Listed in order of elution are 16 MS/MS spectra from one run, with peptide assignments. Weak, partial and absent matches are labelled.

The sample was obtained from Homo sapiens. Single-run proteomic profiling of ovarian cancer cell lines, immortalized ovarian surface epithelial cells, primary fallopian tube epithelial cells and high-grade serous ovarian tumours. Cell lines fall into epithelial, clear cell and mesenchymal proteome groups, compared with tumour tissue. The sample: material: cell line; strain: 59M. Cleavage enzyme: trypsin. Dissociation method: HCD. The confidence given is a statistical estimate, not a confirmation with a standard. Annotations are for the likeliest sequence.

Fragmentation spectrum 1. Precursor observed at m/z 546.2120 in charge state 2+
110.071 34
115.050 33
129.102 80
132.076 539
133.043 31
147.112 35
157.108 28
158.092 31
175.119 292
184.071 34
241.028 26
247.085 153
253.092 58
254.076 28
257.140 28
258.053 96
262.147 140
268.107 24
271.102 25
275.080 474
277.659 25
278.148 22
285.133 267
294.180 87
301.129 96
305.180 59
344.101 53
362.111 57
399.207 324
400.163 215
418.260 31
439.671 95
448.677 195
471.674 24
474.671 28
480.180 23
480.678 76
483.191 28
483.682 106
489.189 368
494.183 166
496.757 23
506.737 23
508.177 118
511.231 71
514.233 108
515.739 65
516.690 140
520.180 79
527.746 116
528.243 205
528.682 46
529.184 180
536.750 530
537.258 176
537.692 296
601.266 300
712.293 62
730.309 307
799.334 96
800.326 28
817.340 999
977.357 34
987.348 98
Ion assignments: 110.07: imm(H) | 133.04: imm(C(cam)) | 157.11: y1-H2O | 158.09: y1-NH3 | 175.12: y1 | 247.09: a2 | 253.09: int. DH | 258.05: b2-NH3 | 262.15: y2 | 275.08: b2 | 344.10: b3-H2O | 362.11: b3 | 399.21: y3 | 480.18: y8-H2O 2+ | 480.68: y8-NH3 2+ | 489.19: y8 2+ | 514.23: y4 | 537.69: p-NH3 2+ | 601.27: y5 | 712.29: y6-H2O | 730.31: y6 | 799.33: y7-H2O | 817.34: y7
Top hit: NC(+57.02)SESDHSR (prob. 0.99)
Elemental formula: C39H62N16O19S
Calculated mass: 1090.4098 Da
Matched intensity: 51%
Cleavages seen: 8 of 8

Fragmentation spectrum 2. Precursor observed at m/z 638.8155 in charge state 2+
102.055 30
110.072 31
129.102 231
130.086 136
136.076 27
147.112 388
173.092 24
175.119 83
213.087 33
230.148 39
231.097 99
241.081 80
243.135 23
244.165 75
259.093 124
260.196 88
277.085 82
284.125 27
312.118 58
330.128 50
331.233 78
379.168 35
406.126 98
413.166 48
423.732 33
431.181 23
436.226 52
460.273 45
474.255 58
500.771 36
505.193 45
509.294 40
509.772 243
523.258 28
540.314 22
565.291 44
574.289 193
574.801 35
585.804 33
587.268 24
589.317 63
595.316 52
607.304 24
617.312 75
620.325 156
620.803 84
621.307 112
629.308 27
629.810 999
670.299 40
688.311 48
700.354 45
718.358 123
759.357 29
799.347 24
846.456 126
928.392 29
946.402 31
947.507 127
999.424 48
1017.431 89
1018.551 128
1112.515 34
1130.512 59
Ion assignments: 102.06: a1 | 129.10: y1-H2O | 130.09: y1-NH3 | 147.11: y1 | 173.09: int. AT | 230.15: int. TK | 231.10: a2 | 241.08: b2-H2O | 259.09: b2 | 260.20: y2 | 312.12: b3-H2O | 330.13: b3 | 331.23: y3 | 413.17: b4-H2O | 423.73: y7 2+ | 431.18: b4 | 460.27: y4 | 474.26: y8 2+ | 500.77: y9-H2O 2+ | 509.77: y9 2+ | 565.29: y10-H2O 2+ | 574.29: y10 2+ | 589.32: y5 | 629.81: p-H2O 2+ | 670.30: b6-H2O | 688.31: b6 | 700.35: y6-H2O | 718.36: y6 | 799.35: b7-H2O | 846.46: y7 | 928.39: b8-H2O | 946.40: b8 | 947.51: y8 | 999.42: b9-H2O | 1017.43: b9 | 1018.55: y9 | 1112.52: b10-H2O | 1130.51: b10
Top hit: EEATKEEEAIK (prob. 0.99)
Elemental formula: C53H89N13O23
Calculated mass: 1275.6194 Da
Matched intensity: 75%
Cleavages seen: 10 of 10

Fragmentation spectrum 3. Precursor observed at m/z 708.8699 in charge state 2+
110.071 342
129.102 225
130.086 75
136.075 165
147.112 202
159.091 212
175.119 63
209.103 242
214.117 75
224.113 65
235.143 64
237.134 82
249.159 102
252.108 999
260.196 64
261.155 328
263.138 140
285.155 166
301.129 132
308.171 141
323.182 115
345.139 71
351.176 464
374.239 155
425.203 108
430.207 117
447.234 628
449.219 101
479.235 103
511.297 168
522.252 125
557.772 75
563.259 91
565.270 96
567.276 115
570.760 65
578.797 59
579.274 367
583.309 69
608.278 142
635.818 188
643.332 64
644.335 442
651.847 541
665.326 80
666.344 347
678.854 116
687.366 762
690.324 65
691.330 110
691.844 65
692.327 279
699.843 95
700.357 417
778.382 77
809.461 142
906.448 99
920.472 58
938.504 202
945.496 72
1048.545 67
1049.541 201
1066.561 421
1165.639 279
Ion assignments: 110.07: imm(H) | 129.10: y1-H2O | 130.09: y1-NH3 | 147.11: y1 | 224.11: a2 | 237.13: int. HV | 252.11: b2 | 260.20: y2 | 323.18: a3 | 351.18: b3 | 374.24: y3 | 479.24: b4 | 511.30: y4 | 522.25: b9 2+ | 570.76: b10-NH3 2+ | 579.27: b10 2+ | 608.28: b5 | 635.82: b11 2+ | 643.33: y11-NH3 2+ | 651.85: y11 2+ | 690.32: b6-NH3 | 700.36: p-NH3 2+ | 778.38: b7 | 809.46: y7 | 906.45: b8 | 938.50: y8 | 1048.55: y9-H2O | 1049.54: y9-NH3 | 1066.56: y9 | 1165.64: y10
Top hit: (+43.01)-AHVQEVAQHNLK (prob. 0.99)
Elemental formula: C60H97N21O19
Calculated mass: 1415.7270 Da
Matched intensity: 53%
Cleavages seen: 10 of 11

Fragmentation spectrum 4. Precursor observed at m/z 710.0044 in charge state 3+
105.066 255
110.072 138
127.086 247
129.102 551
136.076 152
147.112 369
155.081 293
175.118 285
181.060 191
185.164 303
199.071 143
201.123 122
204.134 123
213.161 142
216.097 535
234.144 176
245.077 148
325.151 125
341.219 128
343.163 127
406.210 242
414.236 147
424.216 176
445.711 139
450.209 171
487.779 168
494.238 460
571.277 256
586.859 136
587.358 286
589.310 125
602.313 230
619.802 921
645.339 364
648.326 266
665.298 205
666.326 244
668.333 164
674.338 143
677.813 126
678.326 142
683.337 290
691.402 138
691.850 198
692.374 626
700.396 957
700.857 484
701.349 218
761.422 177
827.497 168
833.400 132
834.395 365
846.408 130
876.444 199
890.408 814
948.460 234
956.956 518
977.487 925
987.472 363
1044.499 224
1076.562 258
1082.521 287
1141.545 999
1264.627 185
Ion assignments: 110.07: imm(H) | 129.10: y1-H2O | 147.11: y1 | 199.07: b2-NH3 | 204.13: y2 | 216.10: b2 | 445.71: b9 2+ | 450.21: int. PNHT | 494.24: b10 2+ | 571.28: b12 2+ | 602.31: y6 | 619.80: b13 2+ | 648.33: y14 2+ | 665.30: b6 | 833.40: b8 | 890.41: b9 | 948.46: y20-NH3 2+ | 956.96: y20 2+ | 987.47: b10 | 1044.50: y11 | 1141.55: b12
Top hit: SQPNHTPAGPPGPSSNPVSN(+0.98)GK (prob. 0.98)
Elemental formula: C89H138N28O33
Calculated mass: 2126.9981 Da
Matched intensity: 42%
Cleavages seen: 11 of 21

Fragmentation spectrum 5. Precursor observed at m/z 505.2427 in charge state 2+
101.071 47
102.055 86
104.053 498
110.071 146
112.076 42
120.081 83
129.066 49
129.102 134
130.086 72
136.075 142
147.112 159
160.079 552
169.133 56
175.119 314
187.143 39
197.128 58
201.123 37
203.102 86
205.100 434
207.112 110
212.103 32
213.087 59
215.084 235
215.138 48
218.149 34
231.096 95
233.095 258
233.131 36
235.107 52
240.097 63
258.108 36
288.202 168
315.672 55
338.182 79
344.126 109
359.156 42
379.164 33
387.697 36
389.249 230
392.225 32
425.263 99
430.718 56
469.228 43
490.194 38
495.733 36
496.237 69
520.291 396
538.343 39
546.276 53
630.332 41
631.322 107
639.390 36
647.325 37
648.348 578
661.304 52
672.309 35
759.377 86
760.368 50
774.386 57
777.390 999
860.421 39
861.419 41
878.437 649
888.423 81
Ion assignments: 101.07: imm(Q) | 102.06: imm(E) | 104.05: imm(M) | 175.12: y1 | 187.14: int. TL-CO | 197.13: int. TL-H2O | 203.10: int. TE-CO | 205.10: a2 | 213.09: int. TE-H2O | 215.08: b2-H2O | 215.14: int. TL | 231.10: int. TE | 233.10: b2 | 240.10: int. EQ-H2O | 258.11: int. EQ | 288.20: y2 | 315.67: y5-H2O 2+ | 344.13: b3-H2O | 359.16: int. TEQ | 389.25: y3 | 430.72: y7-H2O 2+ | 490.19: b4 | 496.24: p-H2O 2+ | 520.29: y4 | 630.33: y5-H2O | 631.32: y5-NH3 | 648.35: y5 | 759.38: y6-H2O | 760.37: y6-NH3 | 777.39: y6 | 860.42: y7-H2O | 861.42: y7-NH3 | 878.44: y7
Top hit: MTEQMTLR (prob. 0.99)
Elemental formula: C40H72N12O14S2
Calculated mass: 1008.4732 Da
Matched intensity: 71%
Cleavages seen: 7 of 7

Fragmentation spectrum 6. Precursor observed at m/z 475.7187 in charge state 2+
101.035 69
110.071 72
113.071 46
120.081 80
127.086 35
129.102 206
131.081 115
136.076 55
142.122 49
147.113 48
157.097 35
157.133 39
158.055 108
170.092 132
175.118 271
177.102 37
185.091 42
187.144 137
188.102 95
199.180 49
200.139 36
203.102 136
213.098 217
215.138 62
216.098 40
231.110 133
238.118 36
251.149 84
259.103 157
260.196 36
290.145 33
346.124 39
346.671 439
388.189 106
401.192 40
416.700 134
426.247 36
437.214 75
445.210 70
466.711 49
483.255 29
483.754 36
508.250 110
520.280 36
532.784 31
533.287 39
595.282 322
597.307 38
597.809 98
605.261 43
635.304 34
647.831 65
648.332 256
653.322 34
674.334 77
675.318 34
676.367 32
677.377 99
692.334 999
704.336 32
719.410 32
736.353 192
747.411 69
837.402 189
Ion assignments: 101.04: b1 | 120.08: imm(F) | 157.10: int. PS-CO | 158.06: b2 | 175.12: y1 | 185.09: int. PS | 231.11: a3 | 259.10: b3 | 290.15: y2 | 346.67: y6 2+ | 388.19: y7-H2O 2+ | 416.70: y8-H2O 2+ | 437.21: y3 | 466.71: p-H2O 2+ | 508.25: y4 | 595.28: y5 | 692.33: y6
Top hit: (+43.01)-GGTPSAFDR (prob. 0.99)
Elemental formula: C39H59N13O15
Calculated mass: 949.4254 Da
Matched intensity: 48%
Cleavages seen: 8 of 8
Another precursor seems to contribute: ITTDEMIK/2 at m/z 475.75, with 147.11: y1 | 215.14: b2 | 260.20: y2 | 520.28: y4 | 635.30: y5 | 736.35: y6 | 837.40: y7

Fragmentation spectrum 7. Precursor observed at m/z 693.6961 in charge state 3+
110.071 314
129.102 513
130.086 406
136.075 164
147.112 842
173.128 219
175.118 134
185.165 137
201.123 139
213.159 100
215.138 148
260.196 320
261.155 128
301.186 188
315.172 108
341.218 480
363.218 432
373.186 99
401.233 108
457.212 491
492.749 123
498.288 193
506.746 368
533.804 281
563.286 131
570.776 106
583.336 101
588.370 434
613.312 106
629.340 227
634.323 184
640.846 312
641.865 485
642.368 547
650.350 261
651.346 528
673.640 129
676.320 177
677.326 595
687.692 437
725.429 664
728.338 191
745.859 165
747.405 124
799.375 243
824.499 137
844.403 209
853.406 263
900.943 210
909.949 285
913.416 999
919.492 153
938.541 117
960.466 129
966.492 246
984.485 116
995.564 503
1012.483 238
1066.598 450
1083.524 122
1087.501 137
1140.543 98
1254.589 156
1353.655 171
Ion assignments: 110.07: imm(H) | 129.10: y1-H2O | 130.09: y1-NH3 | 147.11: y1 | 215.14: int. TI | 260.20: y2 | 363.22: y7 2+ | 401.23: b3 | 457.21: b8 2+ | 498.29: b4 | 506.75: b9 2+ | 533.80: y11 2+ | 570.78: b11 2+ | 583.34: y12 2+ | 588.37: y6 | 613.31: b5 | 677.33: b13 2+ | 687.69: p-NH3 3+ | 725.43: y7 | 728.34: b6 | 745.86: b14 2+ | 799.38: b7 | 824.50: y8 | 844.40: b17-H2O 2+ | 853.41: b17 2+ | 900.94: b18-H2O 2+ | 909.95: b18 2+ | 913.42: b8 | 938.54: y9 | 966.49: b19 2+ | 984.49: a9 | 995.56: y10 | 1012.48: b9 | 1066.60: y11 | 1083.52: b10 | 1140.54: b11 | 1254.59: b12 | 1353.66: b13
Top hit: IMRPDDANVAGNVHGGTILK with an M+1 precursor (prob. 0.90)
Elemental formula: C88H148N28O28S
Calculated mass: 2077.0739 Da
Matched intensity: 68%
Cleavages seen: 15 of 19

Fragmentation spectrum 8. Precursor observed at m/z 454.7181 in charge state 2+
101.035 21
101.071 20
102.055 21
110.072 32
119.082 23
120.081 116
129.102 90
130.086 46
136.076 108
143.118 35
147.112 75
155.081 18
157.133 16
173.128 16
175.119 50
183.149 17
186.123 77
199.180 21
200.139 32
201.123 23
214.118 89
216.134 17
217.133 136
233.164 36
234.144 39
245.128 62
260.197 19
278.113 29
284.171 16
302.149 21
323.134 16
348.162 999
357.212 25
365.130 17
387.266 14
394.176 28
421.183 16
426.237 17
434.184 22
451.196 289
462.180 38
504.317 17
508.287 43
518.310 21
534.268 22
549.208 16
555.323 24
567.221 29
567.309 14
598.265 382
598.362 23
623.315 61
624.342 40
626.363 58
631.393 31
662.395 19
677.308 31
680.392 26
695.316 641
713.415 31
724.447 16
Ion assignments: 101.04: b1 | 120.08: imm(F) | 129.10: y1-H2O | 130.09: y1-NH3 | 147.11: y1 | 186.12: a2 | 214.12: b2 | 216.13: y2-H2O | 217.13: int. PF-CO | 234.14: y2 | 245.13: int. PF | 302.15: int. PFG | 348.16: y6 2+ | 365.13: int. FGC(+57.02) | 394.18: y3 | 451.20: y4 | 462.18: int. PFGC(+57.02) | 549.21: int. PFGC(+57.02)S | 598.27: y5 | 677.31: y6-H2O | 695.32: y6
Top hit: (+43.01)-GLPFGC(+57.02)SK (prob. 0.99)
Elemental formula: C39H61N11O12S
Calculated mass: 907.4222 Da
Matched intensity: 74%
Cleavages seen: 7 of 7

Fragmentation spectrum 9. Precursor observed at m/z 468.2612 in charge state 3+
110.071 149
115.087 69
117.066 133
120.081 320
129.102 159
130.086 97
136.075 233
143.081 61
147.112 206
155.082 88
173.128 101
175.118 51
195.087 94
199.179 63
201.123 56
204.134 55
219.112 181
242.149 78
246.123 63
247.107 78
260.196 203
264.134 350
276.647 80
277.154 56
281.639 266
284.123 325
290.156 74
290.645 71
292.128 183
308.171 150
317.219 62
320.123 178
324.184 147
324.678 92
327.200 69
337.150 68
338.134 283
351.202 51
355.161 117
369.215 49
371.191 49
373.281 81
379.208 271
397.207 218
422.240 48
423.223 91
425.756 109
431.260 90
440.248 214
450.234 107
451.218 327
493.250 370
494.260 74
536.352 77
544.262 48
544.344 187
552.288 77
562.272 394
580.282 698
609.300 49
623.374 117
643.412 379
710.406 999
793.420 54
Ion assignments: 110.07: imm(H) | 129.10: y1-H2O | 130.09: y1-NH3 | 136.08: imm(Y) | 147.11: y1 | 173.13: int. SI-CO | 195.09: b2 | 201.12: int. SI | 242.15: int. GLA | 260.20: y2 | 277.15: int. YL | 281.64: b6-H2O 2+ | 290.65: b6 2+ | 308.17: b3 | 320.12: int. SSY-H2O | 338.13: int. SSY | 373.28: y3 | 379.21: b4 | 451.22: int. ISSY | 493.25: b5 | 552.29: a6 | 562.27: b6-H2O | 580.28: b6 | 623.37: y5 | 710.41: y6
Top hit: HGLANSISSYLIK (prob. 0.99)
Elemental formula: C63H103N17O19
Calculated mass: 1401.7616 Da
Matched intensity: 55%
Cleavages seen: 10 of 12

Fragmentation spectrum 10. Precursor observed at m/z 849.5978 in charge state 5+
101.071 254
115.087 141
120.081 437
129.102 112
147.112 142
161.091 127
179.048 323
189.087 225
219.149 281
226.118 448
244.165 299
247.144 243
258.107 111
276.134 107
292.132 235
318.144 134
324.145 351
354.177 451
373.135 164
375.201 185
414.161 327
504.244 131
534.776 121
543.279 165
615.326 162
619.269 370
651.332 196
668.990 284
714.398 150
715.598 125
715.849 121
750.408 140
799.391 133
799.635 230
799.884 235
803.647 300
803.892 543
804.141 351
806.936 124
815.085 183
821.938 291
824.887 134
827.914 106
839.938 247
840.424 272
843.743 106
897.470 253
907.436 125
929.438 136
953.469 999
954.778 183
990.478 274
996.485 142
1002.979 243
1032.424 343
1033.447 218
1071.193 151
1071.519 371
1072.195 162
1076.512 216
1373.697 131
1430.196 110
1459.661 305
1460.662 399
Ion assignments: 101.07: imm(Q) | 120.08: imm(F) | 129.10: y1-H2O | 147.11: y1 | 219.15: a2 | 244.17: y2 | 247.14: b2 | 354.18: int. PQQ | 373.14: int. QED | 375.20: b3 | 414.16: int. DPNS | 504.24: b4 | 615.33: y5 | 619.27: b5 | 714.40: y6 | 953.47: y25 3+ | 1032.42: b9 | 1071.19: y28 3+ | 1071.52: y28 3+ isotope
Top hit: VFQEDPNSDPQQPTFSLTAHLHQAHSQDVNC(+57.02)VAWNPK with an M+1 precursor (prob. 0.55); alternatively VFQEDPNSDPQQPTFSLTAHLHQAHSQ(+0.98)DVNC(+57.02)VAWNPK (prob. 0.10); alternatively VFQEDPNSDPQQPTFSLTAHLHQAHSQDVN(+0.98)C(+57.02)VAWNPK (prob. 0.10); alternatively VFQEDPNSDPQQPTFSLTAHLHQ(+0.98)AHSQDVNC(+57.02)VAWNPK (prob. 0.10); alternatively none of these (prob. 0.15)

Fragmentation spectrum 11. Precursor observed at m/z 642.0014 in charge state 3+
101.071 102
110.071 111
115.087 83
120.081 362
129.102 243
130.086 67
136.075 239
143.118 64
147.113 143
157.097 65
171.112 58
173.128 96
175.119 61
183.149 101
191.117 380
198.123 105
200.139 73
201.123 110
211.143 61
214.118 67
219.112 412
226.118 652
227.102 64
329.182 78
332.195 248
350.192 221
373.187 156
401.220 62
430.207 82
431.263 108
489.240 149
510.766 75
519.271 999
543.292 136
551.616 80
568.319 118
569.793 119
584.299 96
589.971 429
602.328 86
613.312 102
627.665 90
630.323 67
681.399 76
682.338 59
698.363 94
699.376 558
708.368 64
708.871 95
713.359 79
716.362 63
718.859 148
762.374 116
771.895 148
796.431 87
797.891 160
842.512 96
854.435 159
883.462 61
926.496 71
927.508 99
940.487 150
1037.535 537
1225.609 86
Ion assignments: 101.07: imm(Q) | 110.07: imm(H) | 120.08: imm(F) | 129.10: a1 | 130.09: y1-NH3 | 143.12: int. GI-CO | 147.11: y1 | 157.10: b1 | 171.11: int. GI | 198.12: int. PQ-CO | 200.14: y2-H2O | 201.12: y2-NH3 | 214.12: int. VN | 226.12: int. PQ | 332.20: y3 | 373.19: int. PQF | 430.21: int. PQFG | 431.26: y4 | 519.27: y10 2+ | 543.29: int. PQFGI | 568.32: y5 | 569.79: y11 2+ | 589.97: y17 3+ | 613.31: y12 2+ | 630.32: int. PQFGIS | 681.40: y6 | 698.36: y14 2+ | 699.38: b6 | 771.90: y15 2+ | 796.43: y7 | 883.46: y8 | 940.49: y9 | 1037.54: y10 | 1225.61: y12
Top hit: (+43.01)-LPQFGISTPGSDLHVNAK (prob. 0.99)
Elemental formula: C85H134N24O27
Calculated mass: 1922.9850 Da
Matched intensity: 64%
Cleavages seen: 14 of 17

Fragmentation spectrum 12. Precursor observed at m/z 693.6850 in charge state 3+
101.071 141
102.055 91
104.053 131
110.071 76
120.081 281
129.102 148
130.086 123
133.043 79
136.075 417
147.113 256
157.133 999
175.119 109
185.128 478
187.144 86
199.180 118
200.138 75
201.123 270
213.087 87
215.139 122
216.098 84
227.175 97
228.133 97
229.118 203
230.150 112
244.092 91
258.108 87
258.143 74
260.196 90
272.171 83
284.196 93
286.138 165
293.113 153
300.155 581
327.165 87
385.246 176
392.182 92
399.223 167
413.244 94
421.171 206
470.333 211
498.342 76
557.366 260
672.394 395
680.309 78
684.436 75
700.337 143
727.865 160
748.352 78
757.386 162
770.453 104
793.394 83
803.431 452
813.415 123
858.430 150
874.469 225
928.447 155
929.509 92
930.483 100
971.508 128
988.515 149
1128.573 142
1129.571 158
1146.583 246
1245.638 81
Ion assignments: 101.07: imm(Q) | 102.06: imm(E) | 104.05: imm(M) | 129.10: y1-H2O | 130.09: y1-NH3 | 136.08: imm(Y) | 147.11: y1 | 157.13: a2 | 185.13: b2 | 187.14: y3 2+ | 199.18: int. LL-CO | 200.14: int. QV-CO | 201.12: int. ID-CO | 216.10: int. TN | 227.18: int. LL | 228.13: int. QV | 229.12: int. ID | 258.11: int. EQ | 258.14: int. VGT | 260.20: y2 | 293.11: int. YE | 300.16: b3 | 392.18: int. DIY | 421.17: int. YEQ | 470.33: y4 | 557.37: y5 | 672.39: y6 | 803.43: y7 | 874.47: y8 | 988.52: y9 | 1128.57: y11-H2O | 1129.57: y11-H2O isotope | 1146.58: y11 | 1245.64: y12
Top hit: AIDIYEQVGTNAMDSPLLK with an M+1 precursor (prob. 0.85); alternatively none of these (prob. 0.15)
Elemental formula: C91H148N22O31S
Calculated mass: 2077.0402 Da
Matched intensity: 68%
Cleavages seen: 13 of 18

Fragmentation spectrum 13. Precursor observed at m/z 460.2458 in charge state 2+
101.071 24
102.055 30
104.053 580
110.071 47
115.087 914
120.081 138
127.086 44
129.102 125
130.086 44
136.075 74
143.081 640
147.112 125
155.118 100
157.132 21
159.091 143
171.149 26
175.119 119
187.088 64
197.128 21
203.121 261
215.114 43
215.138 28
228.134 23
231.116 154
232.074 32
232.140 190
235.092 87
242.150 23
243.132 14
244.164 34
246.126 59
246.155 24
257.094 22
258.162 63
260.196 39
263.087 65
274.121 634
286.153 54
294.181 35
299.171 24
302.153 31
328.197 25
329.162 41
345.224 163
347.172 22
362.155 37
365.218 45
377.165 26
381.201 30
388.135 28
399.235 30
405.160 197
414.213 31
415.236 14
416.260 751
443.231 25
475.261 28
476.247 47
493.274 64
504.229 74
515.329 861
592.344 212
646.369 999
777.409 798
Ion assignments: 104.05: imm(M) | 115.09: a1 | 143.08: b1 | 175.12: y1 | 203.12: int. MV-CO | 215.11: y2-NH3 | 231.12: int. MV | 232.14: y2 | 235.09: int. MM-CO | 242.15: int. ALG | 246.13: a2 | 263.09: int. MM | 274.12: b2 | 302.15: int. MVA | 328.20: y3-NH3 | 345.22: y3 | 362.16: int. MMV | 377.17: a3 | 399.24: y4-NH3 | 405.16: b3 | 415.24: int. MVAL | 416.26: y4 | 504.23: b4 | 515.33: y5 | 646.37: y6 | 777.41: y7
Top hit: (+43.01)-VMMVALGR (prob. 0.99)
Elemental formula: C38H70N12O10S2
Calculated mass: 918.4779 Da
Matched intensity: 80%
Cleavages seen: 7 of 7

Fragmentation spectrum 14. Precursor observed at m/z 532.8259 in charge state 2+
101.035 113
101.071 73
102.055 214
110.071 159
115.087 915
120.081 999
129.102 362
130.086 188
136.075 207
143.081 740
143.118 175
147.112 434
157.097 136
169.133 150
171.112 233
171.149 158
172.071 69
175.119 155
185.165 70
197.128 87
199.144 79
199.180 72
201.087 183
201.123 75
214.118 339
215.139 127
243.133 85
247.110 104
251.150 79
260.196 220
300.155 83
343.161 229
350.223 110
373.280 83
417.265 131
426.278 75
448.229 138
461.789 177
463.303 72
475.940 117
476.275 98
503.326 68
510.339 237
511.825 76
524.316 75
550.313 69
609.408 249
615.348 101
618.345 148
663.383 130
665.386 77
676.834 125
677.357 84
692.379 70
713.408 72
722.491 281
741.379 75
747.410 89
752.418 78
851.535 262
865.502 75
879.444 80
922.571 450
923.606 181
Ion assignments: 102.06: imm(E) | 110.07: imm(H) | 115.09: a1 | 129.10: y1-H2O | 130.09: y1-NH3 | 143.08: b1 | 147.11: y1 | 201.09: int. AE | 214.12: b2 | 215.14: int. EL-CO | 243.13: int. EL | 251.15: int. HI | 260.20: y2 | 343.16: b3 | 373.28: y3 | 417.27: y7-H2O 2+ | 461.79: y8 2+ | 463.30: int. LVHI | 510.34: y4 | 524.32: p-NH3 2+ | 609.41: y5 | 722.49: y6 | 851.54: y7 | 922.57: y8
Top hit: (+43.01)-VAELVHILK (prob. 0.99)
Elemental formula: C49H85N13O13
Calculated mass: 1063.6390 Da
Matched intensity: 55%
Cleavages seen: 8 of 8

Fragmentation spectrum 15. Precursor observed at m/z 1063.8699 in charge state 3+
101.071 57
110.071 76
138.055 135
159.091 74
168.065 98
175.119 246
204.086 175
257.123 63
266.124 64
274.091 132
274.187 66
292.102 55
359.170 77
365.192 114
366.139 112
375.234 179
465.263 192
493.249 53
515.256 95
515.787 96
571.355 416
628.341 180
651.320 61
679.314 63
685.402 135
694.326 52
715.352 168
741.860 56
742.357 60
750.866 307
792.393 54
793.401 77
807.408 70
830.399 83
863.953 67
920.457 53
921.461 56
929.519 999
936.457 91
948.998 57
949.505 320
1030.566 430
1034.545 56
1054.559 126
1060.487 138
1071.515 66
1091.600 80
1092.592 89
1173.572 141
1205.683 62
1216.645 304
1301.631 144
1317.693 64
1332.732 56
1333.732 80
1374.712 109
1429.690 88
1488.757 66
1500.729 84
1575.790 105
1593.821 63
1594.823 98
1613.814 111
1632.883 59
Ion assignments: 101.07: imm(Q) | 159.09: imm(W) | 175.12: y1 | 257.12: int. QQ | 274.19: y2 | 359.17: b3 | 375.23: y3 | 465.26: y8 2+ | 515.26: b5 | 515.79: y9 2+ | 571.36: y5 | 628.34: b6 | 651.32: b12 2+ | 685.40: y6 | 715.35: b13 2+ | 741.86: b14-H2O 2+ | 742.36: b14-NH3 2+ | 750.87: b14 2+ | 807.41: b15 2+ | 830.40: b8 | 929.52: y8 | 936.46: b18 2+ | 1030.57: y9 | 1060.49: b10 | 1071.52: b20-NH3 2+ | 1173.57: b11 | 1216.65: y10 | 1301.63: b12 | 1317.69: y11 | 1374.71: y12 | 1429.69: b13 | 1488.76: y13 | 1500.73: b14 | 1575.79: y14 | 1613.81: b15
Top hit: DRSGVISDTELQQALSNGTWTPFNPVTVR with an M+1 precursor (prob. 0.90)
Elemental formula: C138H218N40O47
Calculated mass: 3187.5898 Da
Matched intensity: 69%
Cleavages seen: 21 of 28

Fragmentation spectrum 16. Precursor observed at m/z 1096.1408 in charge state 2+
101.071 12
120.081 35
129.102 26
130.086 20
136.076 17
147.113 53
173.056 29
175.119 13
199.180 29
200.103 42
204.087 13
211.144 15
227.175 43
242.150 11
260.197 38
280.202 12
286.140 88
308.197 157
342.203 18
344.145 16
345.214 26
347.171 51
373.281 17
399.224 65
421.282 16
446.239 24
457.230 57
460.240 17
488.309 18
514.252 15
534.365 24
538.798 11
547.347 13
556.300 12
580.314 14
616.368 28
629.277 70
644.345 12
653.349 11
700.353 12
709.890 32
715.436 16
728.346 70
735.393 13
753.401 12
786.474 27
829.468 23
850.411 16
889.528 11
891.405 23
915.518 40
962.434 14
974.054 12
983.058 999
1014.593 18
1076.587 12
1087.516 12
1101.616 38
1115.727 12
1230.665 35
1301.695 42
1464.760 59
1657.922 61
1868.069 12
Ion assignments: 101.07: imm(Q) | 129.10: y1-H2O | 130.09: y1-NH3 | 147.11: y1 | 199.18: a2 | 211.14: int. LP | 227.18: b2 | 242.15: int. QL | 260.20: y2 | 286.14: int. AVD | 308.20: int. LPP | 342.20: int. DLL | 373.28: y3 | 399.22: int. AVDL | 421.28: b4 | 534.37: b5 | 547.35: y5 | 829.47: y15 2+ | 889.53: y8 | 974.05: y18-H2O 2+ | 983.06: y18 2+ | 1076.59: b10 | 1657.92: y15 | 1868.07: y17
Top hit: LLPPLPC(+57.02)AVDLLTQLSSILK (prob. 0.99)
Elemental formula: C101H175N23O28S
Calculated mass: 2190.2698 Da
Matched intensity: 63%
Cleavages seen: 10 of 19